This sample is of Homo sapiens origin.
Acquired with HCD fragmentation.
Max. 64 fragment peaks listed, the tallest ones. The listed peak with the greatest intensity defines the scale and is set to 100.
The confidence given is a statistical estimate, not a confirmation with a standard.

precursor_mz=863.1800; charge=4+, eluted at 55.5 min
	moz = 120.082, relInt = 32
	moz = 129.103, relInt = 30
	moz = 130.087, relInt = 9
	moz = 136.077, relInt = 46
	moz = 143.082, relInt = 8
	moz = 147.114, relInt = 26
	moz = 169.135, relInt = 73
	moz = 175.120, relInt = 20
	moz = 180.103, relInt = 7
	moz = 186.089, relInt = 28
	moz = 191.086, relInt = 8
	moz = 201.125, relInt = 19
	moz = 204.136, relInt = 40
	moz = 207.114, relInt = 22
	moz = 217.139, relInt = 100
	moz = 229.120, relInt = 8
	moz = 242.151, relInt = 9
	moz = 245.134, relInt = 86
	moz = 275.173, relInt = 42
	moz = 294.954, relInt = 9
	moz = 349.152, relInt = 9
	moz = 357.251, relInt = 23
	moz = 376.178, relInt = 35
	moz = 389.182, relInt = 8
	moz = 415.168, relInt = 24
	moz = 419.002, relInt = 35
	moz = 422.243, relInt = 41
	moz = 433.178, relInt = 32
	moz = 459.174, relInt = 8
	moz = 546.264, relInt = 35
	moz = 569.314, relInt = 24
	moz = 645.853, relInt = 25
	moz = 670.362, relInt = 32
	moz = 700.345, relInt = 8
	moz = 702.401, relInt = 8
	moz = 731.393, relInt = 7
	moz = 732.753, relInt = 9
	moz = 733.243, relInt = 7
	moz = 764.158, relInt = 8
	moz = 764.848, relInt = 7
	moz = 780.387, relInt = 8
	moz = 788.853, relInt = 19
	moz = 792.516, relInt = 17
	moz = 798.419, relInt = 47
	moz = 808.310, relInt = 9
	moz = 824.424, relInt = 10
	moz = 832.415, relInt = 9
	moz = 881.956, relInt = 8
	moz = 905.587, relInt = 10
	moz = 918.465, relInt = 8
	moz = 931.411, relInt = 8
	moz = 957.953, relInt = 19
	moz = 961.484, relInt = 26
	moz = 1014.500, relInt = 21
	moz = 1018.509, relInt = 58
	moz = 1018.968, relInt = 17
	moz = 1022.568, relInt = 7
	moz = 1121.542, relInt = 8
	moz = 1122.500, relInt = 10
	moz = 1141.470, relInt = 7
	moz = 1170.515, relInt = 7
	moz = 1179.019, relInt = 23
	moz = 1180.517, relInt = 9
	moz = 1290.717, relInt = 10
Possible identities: {"KSWQKIQEPNTFPAILRSM[Oxidation]C[Carbamidomethyl]GYQTFFAGK": 0.90}
Modified residues: oxidation on M19 and carbamidomethylation on C20
Elemental formula: C157H237N41O43S2
Monoisotopic mass: 3448.7060 Da
Bond coverage: 9 of 28
Residues the ladder does not order: K1-C20
Ion assignments:
	moz = 120.082, relInt = 32, annotation = immonium F
	moz = 129.103, relInt = 30, annotation = y1-H2O
	moz = 130.087, relInt = 9, annotation = y1-NH3
	moz = 136.077, relInt = 46, annotation = immonium Y
	moz = 143.082, relInt = 8, annotation = unknown
	moz = 147.114, relInt = 26, annotation = y1
	moz = 169.135, relInt = 73, annotation = unknown
	moz = 175.120, relInt = 20, annotation = unknown
	moz = 180.103, relInt = 7, annotation = unknown
	moz = 186.089, relInt = 28, annotation = unknown
	moz = 191.086, relInt = 8, annotation = unknown
	moz = 201.125, relInt = 19, annotation = unknown
	moz = 204.136, relInt = 40, annotation = y2
	moz = 207.114, relInt = 22, annotation = unknown
	moz = 217.139, relInt = 100, annotation = unknown
	moz = 229.120, relInt = 8, annotation = unknown
	moz = 242.151, relInt = 9, annotation = unknown
	moz = 245.134, relInt = 86, annotation = unknown
	moz = 275.173, relInt = 42, annotation = y3
	moz = 294.954, relInt = 9, annotation = unknown
	moz = 349.152, relInt = 9, annotation = int(GYQ)
	moz = 357.251, relInt = 23, annotation = unknown
	moz = 376.178, relInt = 35, annotation = unknown
	moz = 389.182, relInt = 8, annotation = unknown
	moz = 415.168, relInt = 24, annotation = unknown
	moz = 419.002, relInt = 35, annotation = unknown
	moz = 422.243, relInt = 41, annotation = y4
	moz = 433.178, relInt = 32, annotation = unknown
	moz = 459.174, relInt = 8, annotation = unknown
	moz = 546.264, relInt = 35, annotation = unknown
	moz = 569.314, relInt = 24, annotation = y5
	moz = 645.853, relInt = 25, annotation = unknown
	moz = 670.362, relInt = 32, annotation = y6
	moz = 700.345, relInt = 8, annotation = unknown
	moz = 702.401, relInt = 8, annotation = unknown
	moz = 731.393, relInt = 7, annotation = unknown
	moz = 732.753, relInt = 9, annotation = unknown
	moz = 733.243, relInt = 7, annotation = unknown
	moz = 764.158, relInt = 8, annotation = unknown
	moz = 764.848, relInt = 7, annotation = unknown
	moz = 780.387, relInt = 8, annotation = unknown
	moz = 788.853, relInt = 19, annotation = unknown
	moz = 792.516, relInt = 17, annotation = unknown
	moz = 798.419, relInt = 47, annotation = y7
	moz = 808.310, relInt = 9, annotation = unknown
	moz = 824.424, relInt = 10, annotation = unknown
	moz = 832.415, relInt = 9, annotation = unknown
	moz = 881.956, relInt = 8, annotation = unknown
	moz = 905.587, relInt = 10, annotation = unknown
	moz = 918.465, relInt = 8, annotation = unknown
	moz = 931.411, relInt = 8, annotation = unknown
	moz = 957.953, relInt = 19, annotation = unknown
	moz = 961.484, relInt = 26, annotation = y8
	moz = 1014.500, relInt = 21, annotation = unknown
	moz = 1018.509, relInt = 58, annotation = y9
	moz = 1018.968, relInt = 17, annotation = unknown
	moz = 1022.568, relInt = 7, annotation = unknown
	moz = 1121.542, relInt = 8, annotation = unknown
	moz = 1122.500, relInt = 10, annotation = unknown
	moz = 1141.470, relInt = 7, annotation = unknown
	moz = 1170.515, relInt = 7, annotation = unknown
	moz = 1179.019, relInt = 23, annotation = unknown
	moz = 1180.517, relInt = 9, annotation = unknown
	moz = 1290.717, relInt = 10, annotation = unknown